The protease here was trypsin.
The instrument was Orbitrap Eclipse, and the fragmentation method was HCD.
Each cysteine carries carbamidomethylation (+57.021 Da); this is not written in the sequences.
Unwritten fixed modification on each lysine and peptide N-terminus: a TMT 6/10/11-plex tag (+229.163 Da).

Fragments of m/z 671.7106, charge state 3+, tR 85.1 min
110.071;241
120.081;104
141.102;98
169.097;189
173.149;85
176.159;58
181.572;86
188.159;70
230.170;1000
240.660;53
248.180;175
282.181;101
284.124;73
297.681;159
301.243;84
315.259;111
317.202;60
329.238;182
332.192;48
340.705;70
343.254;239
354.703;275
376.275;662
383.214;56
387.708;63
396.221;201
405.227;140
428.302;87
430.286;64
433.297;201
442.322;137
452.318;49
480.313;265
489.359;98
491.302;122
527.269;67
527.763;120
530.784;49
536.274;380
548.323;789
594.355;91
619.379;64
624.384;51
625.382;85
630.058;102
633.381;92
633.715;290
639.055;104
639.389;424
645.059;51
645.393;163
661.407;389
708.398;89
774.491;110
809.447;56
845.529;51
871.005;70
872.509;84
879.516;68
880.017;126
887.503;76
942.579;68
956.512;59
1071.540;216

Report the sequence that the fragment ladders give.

The precursor at m/z 671.7106, charge 3+, has a neutral mass of 2012.110 Da.

y fragments, read from the C-terminus, starting with one water and one proton (19.018):
y1 376.275: +357.257 = K(+229.16)
y2 491.302: +115.027 = D
y3 548.323: +57.021 = G
y4 661.407: +113.084 = L/I
y5 774.491: +113.084 = L/I
y6 845.529: +71.038 = A
y7 942.579: +97.050 = P
MH+ exceeds the last y ion by 1070.54, corresponding to a gap (residues unknown)

b ions in order from the N-terminus, measured from a proton (1.007):
b1 343.254: +342.247 = L/I with the terminal +229.16
b2 480.313: +137.059 = H
b3 594.355: +114.042 = N
b4 708.398: +114.043 = N
b5 809.447: +101.049 = T
b6 956.512: +147.065 = F
b7 1071.540: +115.028 = D

The peptide comes out as IHNNTFDPALIGDK, calculated mass 2012.110 Da. These steps cannot tell L from I.

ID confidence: 99%
Peak assignments: 230.170 tag ion, 548.323 y3, 376.275 y1, 661.407 y4, 536.274 b7++, 354.703 b4++, 480.313 b2, 110.071 immonium H, 343.254 b1, 1071.540 b7, 396.221 b5-H2O++, 169.097 PA internal, 297.681 b3++, 405.227 b5++, 491.302 y2, 527.763 b7-NH3++, 315.259 a1, 774.491 y5, 120.081 immonium F, 282.181 PAL internal, 141.102 PA-CO internal, 594.355 b3, 708.398 b4, 284.124 DPA internal, 942.579 y7, 527.269 b7-H2O++, 956.512 b6, 809.447 b5, 240.660 b2++, 845.529 y6, 452.318 a2